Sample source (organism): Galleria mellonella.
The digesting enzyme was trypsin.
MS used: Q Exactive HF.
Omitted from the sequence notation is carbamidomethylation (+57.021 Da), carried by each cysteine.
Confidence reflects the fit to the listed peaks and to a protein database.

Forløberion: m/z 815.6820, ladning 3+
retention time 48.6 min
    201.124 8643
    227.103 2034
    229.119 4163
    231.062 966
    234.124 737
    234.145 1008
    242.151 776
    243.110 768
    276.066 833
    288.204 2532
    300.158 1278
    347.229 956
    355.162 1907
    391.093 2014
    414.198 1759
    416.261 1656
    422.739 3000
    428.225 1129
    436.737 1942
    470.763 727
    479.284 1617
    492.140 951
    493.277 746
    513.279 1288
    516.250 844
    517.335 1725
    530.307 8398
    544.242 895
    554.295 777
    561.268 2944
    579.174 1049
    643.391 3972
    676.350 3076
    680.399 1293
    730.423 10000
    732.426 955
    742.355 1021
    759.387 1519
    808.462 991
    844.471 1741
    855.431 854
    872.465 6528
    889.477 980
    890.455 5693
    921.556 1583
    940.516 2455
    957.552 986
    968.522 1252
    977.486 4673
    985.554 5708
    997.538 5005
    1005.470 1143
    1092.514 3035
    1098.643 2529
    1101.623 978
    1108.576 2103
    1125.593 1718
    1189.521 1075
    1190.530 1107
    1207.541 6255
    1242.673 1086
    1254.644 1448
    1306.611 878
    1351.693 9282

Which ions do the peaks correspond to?
730.423 is y6; 201.124 is a2; 530.307 is y4; 1207.541 is y10; 890.455 is y7; 977.486 is y8; 229.119 is b2; 643.391 is y5; 1092.514 is y9; 561.268 is b5; 288.204 is y2; 391.093 is int CDD; 414.198 is b4; 416.261 is y3; 513.279 is y4-NH3; 300.158 is b3; 1190.530 is y10-H2O M+1; 1189.521 is y10-H2O; 231.062 is int DD; 492.140 is int TCDD; 544.242 is b5-NH3; 1306.611 is y11; 276.066 is int CD; 242.151 is int QL; 243.110 is int NQ

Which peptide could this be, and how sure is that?
DIANFSTCDDVDDSCSINQLR (99%)

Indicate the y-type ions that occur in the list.
y2, y3, y4, y5, y6, y7, y8, y9, y10 and y11.

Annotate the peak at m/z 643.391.
That's y5 at m/z 643.391, in other words the last 5 residues (INQLR), charge 1+.

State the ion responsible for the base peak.
m/z 730.423 corresponds to y6, i.e. the last 6 residues (SINQLR), charge 1+.

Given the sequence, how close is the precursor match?
theoretical_mz=815.6813; error=+0.9 ppm.